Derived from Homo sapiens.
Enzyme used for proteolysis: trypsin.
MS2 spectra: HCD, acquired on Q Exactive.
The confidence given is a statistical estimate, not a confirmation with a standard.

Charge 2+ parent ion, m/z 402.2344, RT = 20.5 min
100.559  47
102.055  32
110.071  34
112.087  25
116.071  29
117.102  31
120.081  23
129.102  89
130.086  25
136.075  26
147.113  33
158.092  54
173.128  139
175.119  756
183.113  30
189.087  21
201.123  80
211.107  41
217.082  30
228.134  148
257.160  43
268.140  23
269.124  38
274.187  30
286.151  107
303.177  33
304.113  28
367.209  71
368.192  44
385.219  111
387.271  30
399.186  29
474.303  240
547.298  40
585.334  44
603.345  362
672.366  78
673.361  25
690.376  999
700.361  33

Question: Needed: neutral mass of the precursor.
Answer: Taking the proton mass 1.00728 off the m/z and then multiplying by 2 gives 802.454 Da.

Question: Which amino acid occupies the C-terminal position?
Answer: Arginine, R.

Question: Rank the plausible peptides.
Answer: ISESLVR
Conf.: 0.90

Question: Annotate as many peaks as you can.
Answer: y6+ at 690.376, y1+ at 175.119, y5+ at 603.345, y4+ at 474.303, a2+ at 173.128, b2+ at 201.123, y6-H2O+ at 672.366, y1-NH3+ at 158.092, y5-H2O+ at 585.334, y2-NH3+ at 257.160, immonium E at 102.055, y2+ at 274.187, y3+ at 387.271, b2-H2O+ at 183.113, internal-SE at 217.082, b4-H2O+ at 399.186, internal-SES at 304.113, immonium R-NH3 at 112.087, internal-SE-CO at 189.087

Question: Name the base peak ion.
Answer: The identity of the m/z 690.376 peak is y6+: the last 6 residues (SESLVR), charge 1+.

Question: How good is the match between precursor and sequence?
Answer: The theoretical value, m/z 402.2347, yields a relative error of -0.8 ppm.